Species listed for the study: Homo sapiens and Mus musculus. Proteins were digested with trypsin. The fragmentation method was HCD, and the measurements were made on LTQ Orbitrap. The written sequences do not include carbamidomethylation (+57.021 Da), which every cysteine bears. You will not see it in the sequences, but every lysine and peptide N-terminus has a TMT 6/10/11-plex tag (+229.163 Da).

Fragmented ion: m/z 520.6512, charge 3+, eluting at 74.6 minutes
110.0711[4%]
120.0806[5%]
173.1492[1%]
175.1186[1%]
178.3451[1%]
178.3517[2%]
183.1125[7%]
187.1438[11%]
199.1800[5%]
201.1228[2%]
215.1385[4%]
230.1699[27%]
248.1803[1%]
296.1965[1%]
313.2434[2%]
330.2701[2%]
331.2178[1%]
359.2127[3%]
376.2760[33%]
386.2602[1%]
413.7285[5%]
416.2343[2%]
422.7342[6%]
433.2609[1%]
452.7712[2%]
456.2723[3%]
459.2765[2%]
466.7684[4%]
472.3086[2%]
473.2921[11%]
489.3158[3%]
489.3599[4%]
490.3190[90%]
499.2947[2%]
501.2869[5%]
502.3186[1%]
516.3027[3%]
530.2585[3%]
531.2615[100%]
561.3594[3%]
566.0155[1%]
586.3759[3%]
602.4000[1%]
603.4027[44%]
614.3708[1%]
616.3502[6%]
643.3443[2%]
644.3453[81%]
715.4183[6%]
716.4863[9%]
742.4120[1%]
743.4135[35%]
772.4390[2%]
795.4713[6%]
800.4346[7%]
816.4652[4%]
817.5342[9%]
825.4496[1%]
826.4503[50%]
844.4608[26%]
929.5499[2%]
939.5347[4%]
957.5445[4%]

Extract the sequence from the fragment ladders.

Precursor neutral mass is 1558.932 Da (m/z 520.6512, charge state 3+).

Reading from the C-terminal end, the y series starts at water plus a proton (19.018):
y1 376.2760: +357.2582 = K(+229.16)
y2 490.3190: +114.0430 = N
y3 603.4027: +113.0837 = L/I
y4 716.4863: +113.0836 = L/I
y5 817.5342: +101.0479 = T
Last y ion to MH+: 742.40 = residues not identified by this step

b fragments, read from the N-terminus, starting with one proton (1.007):
b1 359.2127: +358.2054 = E with the terminal +229.16
b2 416.2343: +57.0216 = G
b3 531.2615: +115.0272 = D
b4 644.3453: +113.0838 = L/I
b5 743.4135: +99.0682 = V
b6 844.4608: +101.0473 = T
b7 957.5445: +113.0837 = L/I
Going from the last b ion to the whole peptide (MH+ minus water): 584.38 = residues not identified by this step

The sequence assigned to this spectrum is EGDIVTLINK, and its computed mass is 1558.934 Da. Telling L from I takes more than these masses.

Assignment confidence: secure, 99%
Peak labels: 531.26 -> b3 | 490.32 -> y2 | 644.35 -> b4 | 826.45 -> b6-H2O | 603.40 -> y3 | 743.41 -> b5 | 376.28 -> y1 | 230.17 -> cleaved tag | 844.46 -> b6 | 187.14 -> internal TL-CO | 473.29 -> y2-NH3 | 716.49 -> y4 | 817.53 -> y5 | 183.11 -> internal VT-H2O | 616.35 -> a4 | 715.42 -> a5 | 957.54 -> b7 | 939.53 -> b7-H2O | 215.14 -> internal TL | 816.47 -> a6 | 359.21 -> b1 | 586.38 -> y3-NH3 | 201.12 -> internal VT | 929.55 -> a7 | 416.23 -> b2 | 472.31 -> y2-H2O | 331.22 -> a1